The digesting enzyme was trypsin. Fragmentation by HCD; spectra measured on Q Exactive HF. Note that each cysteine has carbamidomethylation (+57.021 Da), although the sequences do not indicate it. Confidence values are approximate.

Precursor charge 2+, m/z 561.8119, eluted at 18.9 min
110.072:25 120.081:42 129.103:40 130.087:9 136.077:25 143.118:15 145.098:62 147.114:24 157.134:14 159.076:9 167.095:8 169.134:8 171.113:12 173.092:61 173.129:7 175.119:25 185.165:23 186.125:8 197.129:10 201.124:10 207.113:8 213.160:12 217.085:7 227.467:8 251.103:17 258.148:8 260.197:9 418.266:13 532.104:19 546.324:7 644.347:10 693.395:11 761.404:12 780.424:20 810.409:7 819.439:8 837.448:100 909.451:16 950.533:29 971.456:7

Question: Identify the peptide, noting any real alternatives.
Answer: TAIGSFQGTLK, confident, 99%

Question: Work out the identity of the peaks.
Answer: F immonium 120.08; y1-H2O+ 129.10; y1-NH3+ 130.09; internal-IG-CO 143.12; a2+ 145.10; y1+ 147.11; internal-GT 159.08; internal-IG 171.11; b2+ 173.09; y2+ 260.20; y4+ 418.27; y5+ 546.32; y6+ 693.40; y7+ 780.42; y8-H2O+ 819.44; y8+ 837.45; y9+ 950.53